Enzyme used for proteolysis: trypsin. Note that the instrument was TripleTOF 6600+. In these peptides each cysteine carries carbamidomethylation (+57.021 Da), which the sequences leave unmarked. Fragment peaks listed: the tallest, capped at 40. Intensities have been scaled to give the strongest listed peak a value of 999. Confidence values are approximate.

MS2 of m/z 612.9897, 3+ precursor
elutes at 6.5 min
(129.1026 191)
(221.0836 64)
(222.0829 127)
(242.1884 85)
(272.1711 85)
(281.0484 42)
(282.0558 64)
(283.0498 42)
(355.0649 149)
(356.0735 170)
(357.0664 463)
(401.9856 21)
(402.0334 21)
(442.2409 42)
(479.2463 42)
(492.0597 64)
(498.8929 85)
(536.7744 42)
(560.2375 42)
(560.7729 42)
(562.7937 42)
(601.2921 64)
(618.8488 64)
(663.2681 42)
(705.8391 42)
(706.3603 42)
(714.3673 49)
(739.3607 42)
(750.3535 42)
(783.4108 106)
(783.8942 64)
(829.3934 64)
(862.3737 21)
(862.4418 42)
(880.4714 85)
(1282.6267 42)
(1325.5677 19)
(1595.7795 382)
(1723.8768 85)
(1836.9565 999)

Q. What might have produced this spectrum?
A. IKGQGAGPGNKDIEAEPR - 99%

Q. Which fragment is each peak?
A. 272.1711 [y2 +PR], 601.2921 [y5 +EAE], 714.3673 [y6 +I], 829.3934 [y7 +D], 479.2463 [y8++ +K], 1282.6267 [y12], 705.8391 [y14++ +GA], 1595.7795 [y16 +GQ], 1723.8768 [y17 +K], 862.4418 [y17++], 242.1884 [b2 +IK], 880.4714 [b10], 618.8488 [b13++ +KDI], 783.4108 [b16++ +EAE], 1836.9565 [prec]

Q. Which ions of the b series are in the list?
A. b2, b10, b13 and b16.